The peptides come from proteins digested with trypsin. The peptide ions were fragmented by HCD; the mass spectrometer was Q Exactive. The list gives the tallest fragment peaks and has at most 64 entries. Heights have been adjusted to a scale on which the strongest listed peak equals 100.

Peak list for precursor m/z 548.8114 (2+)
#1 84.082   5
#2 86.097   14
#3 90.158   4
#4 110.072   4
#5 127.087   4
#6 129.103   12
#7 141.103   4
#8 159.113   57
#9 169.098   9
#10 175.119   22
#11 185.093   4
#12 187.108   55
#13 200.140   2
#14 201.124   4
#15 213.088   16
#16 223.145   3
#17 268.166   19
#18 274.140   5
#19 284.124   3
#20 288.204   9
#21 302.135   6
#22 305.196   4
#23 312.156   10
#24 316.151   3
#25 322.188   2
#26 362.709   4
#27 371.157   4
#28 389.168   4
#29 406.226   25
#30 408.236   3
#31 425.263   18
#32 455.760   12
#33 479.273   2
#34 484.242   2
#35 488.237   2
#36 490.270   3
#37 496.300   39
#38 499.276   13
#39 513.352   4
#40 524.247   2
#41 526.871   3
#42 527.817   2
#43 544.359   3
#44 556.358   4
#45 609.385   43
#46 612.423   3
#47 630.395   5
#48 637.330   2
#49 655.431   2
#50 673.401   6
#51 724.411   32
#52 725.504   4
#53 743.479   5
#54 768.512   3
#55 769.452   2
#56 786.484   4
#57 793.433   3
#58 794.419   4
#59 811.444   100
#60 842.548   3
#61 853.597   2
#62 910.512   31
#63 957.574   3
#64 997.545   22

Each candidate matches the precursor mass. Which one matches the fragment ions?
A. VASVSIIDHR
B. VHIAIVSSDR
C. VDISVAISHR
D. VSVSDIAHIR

It is D, VSVSDIAHIR. Matched fragment ions of the b and y series: 3 for A, 3 for B, 3 for C and 16 for D.

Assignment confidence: 99%
Fragment assignments:
  86.097 immonium L/I
  110.072 immonium H
  159.113 a(2)
  169.098 b(2)-18
  175.119 y(1)
  187.108 b(2)
  268.166 b(3)-18
  274.140 SVS internal
  284.124 VSD-18 internal
  288.204 y(2)
  302.135 VSD internal
  305.196 y(5)^2+
  316.151 SDI internal
  322.188 IAH internal
  362.709 y(6)^2+
  389.168 SVSD internal
  406.226 y(7)^2+
  408.236 y(3)-17
  425.263 y(3)
  455.760 y(8)^2+
  479.273 y(4)-17
  488.237 b(5)
  490.270 y(9)-18^2+
  496.300 y(4)
  499.276 y(9)^2+
  609.385 y(5)
  724.411 y(6)
  793.433 y(7)-18
  794.419 y(7)-17
  811.444 y(7)
  910.512 y(8)
  997.545 y(9)